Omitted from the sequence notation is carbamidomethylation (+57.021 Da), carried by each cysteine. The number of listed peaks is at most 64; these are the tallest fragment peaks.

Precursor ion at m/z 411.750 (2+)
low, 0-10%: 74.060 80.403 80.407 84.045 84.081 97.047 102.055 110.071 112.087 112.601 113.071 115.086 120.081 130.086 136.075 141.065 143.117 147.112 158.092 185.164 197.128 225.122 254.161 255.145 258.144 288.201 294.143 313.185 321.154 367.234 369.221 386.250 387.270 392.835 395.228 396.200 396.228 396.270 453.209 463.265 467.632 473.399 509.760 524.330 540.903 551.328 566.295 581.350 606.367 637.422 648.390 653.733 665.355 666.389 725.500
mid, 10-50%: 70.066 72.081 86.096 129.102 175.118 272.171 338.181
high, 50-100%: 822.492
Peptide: (pyro)-QLGIRPR
Confidence: 95%
Molecular formula: C36H63N13O9 | Backbone bonds with an ion: 4 of 6 | From protein: Putative heat shock protein (G4V8X9) | Location: 346-352 | Order not fixed by the main ion series: Q1-L2, G3-I4
Annotation:
immonium P 70.07
a1 84.05
immonium L/I 86.10
immonium R-17 112.09
y1-17 158.09
y1 175.12
a2 197.13
b2 225.12
y2-18 254.16
y2-17 255.15
y2 272.17
a4 367.23
b4 395.23
y4-17 524.33
b5 551.33
y5-17 581.35
precursor 822.49

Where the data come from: The sample originates from Schistosoma mansoni. Conditions of this sample: material: esophageal fragment of adult worm; time: adult, 45 days after mouse infection. The proteins were cleaved with trypsin. Source instrument: Q Exactive HF.